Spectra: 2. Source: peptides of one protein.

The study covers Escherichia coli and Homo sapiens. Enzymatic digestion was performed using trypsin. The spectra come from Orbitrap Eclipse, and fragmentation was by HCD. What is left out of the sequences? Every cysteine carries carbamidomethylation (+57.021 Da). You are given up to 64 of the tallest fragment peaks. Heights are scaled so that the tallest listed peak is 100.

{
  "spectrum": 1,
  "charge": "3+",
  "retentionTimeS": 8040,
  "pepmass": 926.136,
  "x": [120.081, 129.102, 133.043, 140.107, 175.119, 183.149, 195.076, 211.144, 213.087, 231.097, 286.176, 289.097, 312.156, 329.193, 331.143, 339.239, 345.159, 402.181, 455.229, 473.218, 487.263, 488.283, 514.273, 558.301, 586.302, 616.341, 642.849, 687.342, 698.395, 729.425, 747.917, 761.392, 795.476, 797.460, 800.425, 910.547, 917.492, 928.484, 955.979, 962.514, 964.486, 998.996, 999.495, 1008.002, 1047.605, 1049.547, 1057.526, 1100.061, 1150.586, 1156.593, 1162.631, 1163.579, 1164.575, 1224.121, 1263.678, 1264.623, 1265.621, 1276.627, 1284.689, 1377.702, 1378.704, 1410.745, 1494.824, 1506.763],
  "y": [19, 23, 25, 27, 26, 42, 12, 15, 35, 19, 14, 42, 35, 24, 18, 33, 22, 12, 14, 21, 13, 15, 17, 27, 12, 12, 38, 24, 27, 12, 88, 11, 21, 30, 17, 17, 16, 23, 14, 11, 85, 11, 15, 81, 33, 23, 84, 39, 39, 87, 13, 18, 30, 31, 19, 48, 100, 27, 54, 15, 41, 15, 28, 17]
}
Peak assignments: imm F 120.081 | y1 175.119 | b2-18 213.087 | b2 231.097 | b3-18 312.156 | y4 514.273 | y5 698.395 | y12-18(2+) 761.392 | y6 797.460 | y7 910.547 | b8-18 928.484 | y15-17(2+) 955.979 | y15(2+) 964.486 | y16-18(2+) 998.996 | y16-17(2+) 999.495 | y16(2+) 1008.002 | y8 1047.605 | y17(2+) 1100.061 | y18(2+) 1150.586 | y9 1162.631 | y19(2+) 1224.121 | y10 1263.678 | y11 1410.745
Peptide call: ETVFTK[+56.0262]SPYQEFTDHLVK[+56.0262]THTR, probability 90%

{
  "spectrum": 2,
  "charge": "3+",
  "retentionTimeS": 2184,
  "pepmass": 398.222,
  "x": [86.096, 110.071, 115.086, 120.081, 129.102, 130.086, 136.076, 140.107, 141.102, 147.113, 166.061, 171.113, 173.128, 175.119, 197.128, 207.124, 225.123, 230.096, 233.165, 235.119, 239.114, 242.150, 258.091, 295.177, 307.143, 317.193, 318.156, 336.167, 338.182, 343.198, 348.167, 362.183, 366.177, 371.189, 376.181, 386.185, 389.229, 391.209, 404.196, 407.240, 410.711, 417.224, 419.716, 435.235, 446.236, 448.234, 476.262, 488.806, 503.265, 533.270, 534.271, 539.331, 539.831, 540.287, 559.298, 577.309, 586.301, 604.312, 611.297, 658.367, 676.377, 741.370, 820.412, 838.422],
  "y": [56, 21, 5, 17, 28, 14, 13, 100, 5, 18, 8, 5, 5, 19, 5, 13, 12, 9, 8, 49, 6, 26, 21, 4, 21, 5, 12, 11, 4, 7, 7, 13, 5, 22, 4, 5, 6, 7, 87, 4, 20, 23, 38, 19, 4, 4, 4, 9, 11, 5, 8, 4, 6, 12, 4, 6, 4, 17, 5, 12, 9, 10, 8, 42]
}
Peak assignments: imm L/I 86.096 | imm H 110.071 | y1-18 129.102 | y1-17 130.086 | y1 147.113 | b2 171.113 | int(VP) 197.128 | int(PH-28) 207.124 | int(PC-28) 230.096 | int(PH) 235.119 | int(HT) 239.114 | int(GK[+56.0262]) 242.150 | int(PC) 258.091 | b5(2+) 295.177 | y2 307.143 | int(PHT-18) 318.156 | int(PHT) 336.167 | int(HTV) 338.182 | y6-18(2+) 362.183 | y6(2+) 371.189 | y3-18 386.185 | y3 404.196 | y7-18(2+) 410.711 | y7(2+) 419.716 | int(PHTV) 435.235 | int(GK[+56.0262]PH) 476.262 | y4 503.265 | y9(2+) 540.287 | y5-18 586.301 | y5 604.312 | y6 741.370 | y7-18 820.412 | y7 838.422
Peptide call: IGK[+56.0262]PHTVPCK, probability 90%

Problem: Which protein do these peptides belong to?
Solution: Small ribosomal subunit protein uS5 (RPS2, P15880, Homo sapiens).

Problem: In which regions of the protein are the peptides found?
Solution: IGKPHTVPCK (174-183), ETVFTKSPYQEFTDHLVKTHTR (258-279).

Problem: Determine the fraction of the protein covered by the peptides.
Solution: The coverage comes to 32 of 293 residues, or 11%.